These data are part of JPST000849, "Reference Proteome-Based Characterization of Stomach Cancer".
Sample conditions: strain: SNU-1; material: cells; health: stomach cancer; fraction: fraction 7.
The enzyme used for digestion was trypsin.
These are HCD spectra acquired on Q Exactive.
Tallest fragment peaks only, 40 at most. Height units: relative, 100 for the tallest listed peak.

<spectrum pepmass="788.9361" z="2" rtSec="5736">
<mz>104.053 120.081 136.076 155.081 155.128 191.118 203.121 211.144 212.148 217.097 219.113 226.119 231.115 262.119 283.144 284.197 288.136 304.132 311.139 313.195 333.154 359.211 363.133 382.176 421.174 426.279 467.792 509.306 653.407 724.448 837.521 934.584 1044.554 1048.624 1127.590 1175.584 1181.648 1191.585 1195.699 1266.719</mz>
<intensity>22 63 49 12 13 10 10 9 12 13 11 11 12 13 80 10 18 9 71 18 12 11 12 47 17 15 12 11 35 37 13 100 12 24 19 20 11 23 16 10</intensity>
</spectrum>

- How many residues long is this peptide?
  Number of residues: 15.

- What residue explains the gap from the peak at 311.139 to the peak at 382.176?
  Measured gap 71.037 versus residue mass 71.037: a match to alanine (A).

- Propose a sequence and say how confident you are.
    FYAFNPLAGGLLTGK[+8.0142]: 0.99

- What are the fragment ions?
  120.081 imm F, 136.076 imm Y, 155.128 y_1, 191.118 internal AF-CO, 211.144 internal PL, 212.148 y_2, 219.113 internal AF, 262.119 internal FN, 283.144 a_2, 284.197 internal GLL, 311.139 b_2, 313.195 y_3, 333.154 internal AFN, 382.176 b_3, 426.279 y_4, 467.792 y_10(2+), 509.306 internal PLAGGL, 653.407 y_7, 724.448 y_8, 837.521 y_9, 934.584 y_10, 1048.624 y_11, 1195.699 y_12, 1266.719 y_13

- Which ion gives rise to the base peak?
  At m/z 934.584: y_10, corresponding to the last 10 residues (PLAGGLLTGK), charge 1+.

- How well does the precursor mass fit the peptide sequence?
  The calculated m/z equals 788.9343; accordingly, the error equals +2.3 ppm.